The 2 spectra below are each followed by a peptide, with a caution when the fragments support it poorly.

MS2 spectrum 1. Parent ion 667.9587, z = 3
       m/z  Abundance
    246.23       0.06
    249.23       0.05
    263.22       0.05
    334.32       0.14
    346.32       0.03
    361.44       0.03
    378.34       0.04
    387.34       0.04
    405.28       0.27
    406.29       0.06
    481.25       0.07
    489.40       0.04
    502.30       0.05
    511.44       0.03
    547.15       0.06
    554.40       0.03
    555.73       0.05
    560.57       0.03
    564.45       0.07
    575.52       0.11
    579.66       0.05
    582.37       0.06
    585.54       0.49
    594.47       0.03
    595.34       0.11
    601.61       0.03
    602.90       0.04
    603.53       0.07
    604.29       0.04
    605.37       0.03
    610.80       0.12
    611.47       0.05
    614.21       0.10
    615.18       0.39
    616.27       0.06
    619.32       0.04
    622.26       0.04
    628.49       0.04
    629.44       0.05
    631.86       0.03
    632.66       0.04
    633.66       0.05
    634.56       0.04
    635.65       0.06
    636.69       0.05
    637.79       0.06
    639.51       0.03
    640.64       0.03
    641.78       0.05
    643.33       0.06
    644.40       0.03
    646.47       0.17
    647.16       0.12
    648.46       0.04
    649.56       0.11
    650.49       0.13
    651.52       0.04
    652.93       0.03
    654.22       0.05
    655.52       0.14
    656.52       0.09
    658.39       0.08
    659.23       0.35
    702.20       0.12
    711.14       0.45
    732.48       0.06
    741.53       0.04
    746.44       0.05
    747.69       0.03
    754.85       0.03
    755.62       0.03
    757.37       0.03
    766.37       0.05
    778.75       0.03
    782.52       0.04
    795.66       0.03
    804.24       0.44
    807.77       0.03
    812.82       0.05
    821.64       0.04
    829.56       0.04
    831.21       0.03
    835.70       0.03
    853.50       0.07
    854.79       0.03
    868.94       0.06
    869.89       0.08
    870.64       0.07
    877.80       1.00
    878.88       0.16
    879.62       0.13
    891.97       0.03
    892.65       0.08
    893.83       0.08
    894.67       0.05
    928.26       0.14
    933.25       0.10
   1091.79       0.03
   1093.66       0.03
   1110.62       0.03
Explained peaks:
246.23 → y2
732.48 → y6
575.52 → y9(2+)
610.80 → y10(2+)
646.47 → y11(2+)
804.24 → y13(2+)
877.80 → y14(2+)
585.54 → y14(3+)
928.26 → y15(2+)
249.23 → b2
582.37 → b4
853.50 → b7
1110.62 → b9
869.89 → b14-H2O(2+)
702.20 → y12-H2O(2+) or y12-NH3(2+)
711.14 → y12(2+) or b5
Leading candidate: FTFE(cam)EAAKEC(cam)ENQDAR - 75% / FTFEE(cam)AAKEC(cam)ENQDAR - 10%
Localization is not certain.
Taxon: Homo sapiens

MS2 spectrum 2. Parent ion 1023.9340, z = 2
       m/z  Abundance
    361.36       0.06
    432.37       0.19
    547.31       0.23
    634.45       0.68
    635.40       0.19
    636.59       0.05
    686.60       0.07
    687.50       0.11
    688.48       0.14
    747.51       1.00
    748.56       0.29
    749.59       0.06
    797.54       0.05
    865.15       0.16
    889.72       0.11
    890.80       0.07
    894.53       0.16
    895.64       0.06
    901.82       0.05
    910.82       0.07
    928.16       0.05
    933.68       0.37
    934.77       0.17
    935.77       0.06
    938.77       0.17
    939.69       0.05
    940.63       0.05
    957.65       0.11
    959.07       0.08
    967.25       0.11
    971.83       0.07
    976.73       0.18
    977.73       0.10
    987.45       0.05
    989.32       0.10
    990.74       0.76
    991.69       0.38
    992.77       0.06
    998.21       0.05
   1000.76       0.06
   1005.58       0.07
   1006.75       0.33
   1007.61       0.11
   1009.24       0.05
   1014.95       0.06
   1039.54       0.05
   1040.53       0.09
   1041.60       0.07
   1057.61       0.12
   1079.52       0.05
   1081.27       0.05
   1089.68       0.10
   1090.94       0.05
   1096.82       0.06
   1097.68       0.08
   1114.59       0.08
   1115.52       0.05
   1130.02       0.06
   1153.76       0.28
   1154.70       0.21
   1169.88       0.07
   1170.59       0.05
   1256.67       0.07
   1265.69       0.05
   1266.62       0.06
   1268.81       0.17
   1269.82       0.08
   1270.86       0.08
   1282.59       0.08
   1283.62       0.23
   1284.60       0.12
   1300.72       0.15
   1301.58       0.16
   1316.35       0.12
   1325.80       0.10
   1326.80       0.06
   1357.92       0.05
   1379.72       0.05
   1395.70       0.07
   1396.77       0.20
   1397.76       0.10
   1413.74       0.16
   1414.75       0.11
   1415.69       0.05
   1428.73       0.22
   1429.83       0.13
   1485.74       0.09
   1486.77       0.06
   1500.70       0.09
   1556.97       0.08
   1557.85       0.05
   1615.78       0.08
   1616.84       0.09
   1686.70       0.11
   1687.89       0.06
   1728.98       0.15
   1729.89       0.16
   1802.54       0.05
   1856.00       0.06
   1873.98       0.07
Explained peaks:
361.36 → y3
432.37 → y4
547.31 → y5
634.45 → y6
747.51 → y7
933.68 → y8
990.74 → y9
1153.76 → y10
1268.81 → y11
1428.73 → y12
1556.97 → y13
1728.98 → y14
865.15 → y14(2+)
938.77 → y15(2+)
967.25 → y16(2+)
894.53 → b7
1057.61 → b8
1114.59 → b9
1300.72 → b10
1413.74 → b11
1500.70 → b12
1615.78 → b13
1686.70 → b14
1039.54 → b8-H2O
1040.53 → b8-NH3
1097.68 → b9-NH3
1282.59 → b10-H2O
1283.62 → b10-NH3
1395.70 → b11-H2O
1396.77 → b11-NH3
1856.00 → b16-NH3
635.40 → y6 isotope
748.56 → y7 isotope
895.64 → b7 isotope
934.77 → y8 isotope
991.69 → y9 isotope
1041.60 → b8-NH3 isotope
1115.52 → b9 isotope
1154.70 → y10 isotope
1269.82 → y11 isotope
1284.60 → b10-NH3 isotope
1397.76 → b11-NH3 isotope
1414.75 → b11 isotope
1429.83 → y12 isotope
1557.85 → y13 isotope
1616.84 → b13 isotope
1687.89 → b14 isotope
1729.89 → y14 isotope
Leading candidate: NGFD(cam)QC(cam)DYGWLSDASVR - 70% / (cam)-NGFDQC(cam)DYGWLSDASVR - 10% / NGFDQC(cam)D(cam)YGWLSDASVR - 5%
Localization is not certain.
Taxon: Homo sapiens

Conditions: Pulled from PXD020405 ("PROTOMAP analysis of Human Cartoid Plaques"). Derived from Homo sapiens. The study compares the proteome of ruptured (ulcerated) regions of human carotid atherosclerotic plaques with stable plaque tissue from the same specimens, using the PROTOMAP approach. 100 µg protein extract separated on 10% SDS-PAGE; each lane cut into 22 bands, in-gel trypsin digestion; label-free LC-MS/MS on LTQ or LTQ Orbitrap Velos. Peptides were produced with trypsin as the protease. MS/MS fragmentation: CID. Expect fragment mass errors of up to 0.5 m/z.